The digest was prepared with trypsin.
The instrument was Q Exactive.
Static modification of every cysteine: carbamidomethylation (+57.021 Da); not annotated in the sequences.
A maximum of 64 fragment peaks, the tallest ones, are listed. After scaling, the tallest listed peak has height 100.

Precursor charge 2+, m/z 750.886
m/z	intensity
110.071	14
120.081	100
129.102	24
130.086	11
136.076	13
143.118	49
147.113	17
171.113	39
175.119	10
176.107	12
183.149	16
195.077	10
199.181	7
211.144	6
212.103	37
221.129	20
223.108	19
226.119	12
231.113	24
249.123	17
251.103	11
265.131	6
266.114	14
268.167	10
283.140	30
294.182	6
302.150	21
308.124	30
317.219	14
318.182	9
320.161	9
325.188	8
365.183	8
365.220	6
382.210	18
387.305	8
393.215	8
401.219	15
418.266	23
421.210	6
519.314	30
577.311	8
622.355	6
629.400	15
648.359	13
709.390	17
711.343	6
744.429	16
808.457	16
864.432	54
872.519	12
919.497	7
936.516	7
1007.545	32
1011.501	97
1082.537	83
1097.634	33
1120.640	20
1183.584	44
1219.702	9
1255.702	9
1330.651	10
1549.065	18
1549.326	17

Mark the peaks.
y1 at 147.113, y3 at 317.219, y4 at 418.266, y5 at 519.314, y6 at 648.359, y8 at 864.432, y9 at 1011.501, y10 at 1082.537, y11 at 1183.584, y12 at 1330.651, b2 at 171.113, b3 at 318.182, y1-H2O at 129.102, y1-NH3 at 130.086, b4-H2O at 401.219, a2 at 143.118, int(FT-CO) at 221.129, int(FT-H2O) at 231.113, int(FT) at 249.123, int(FTA-H2O) at 302.150, int(FTA) at 320.161, imm(F) at 120.081

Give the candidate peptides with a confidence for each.
AVFTAFDTETTGLK
Probability: 0.99
Apparently also in the isolation window: NPAVLAQVSGTVAFK, 2+, precursor 751.42. Ions: b2 at 212.103, b3 at 283.140, y2 at 294.182, y3 at 365.220, b4 at 382.210, y6 at 622.355, y7 at 709.390, y8 at 808.457, y9 at 936.516, y11 at 1120.640, y12 at 1219.702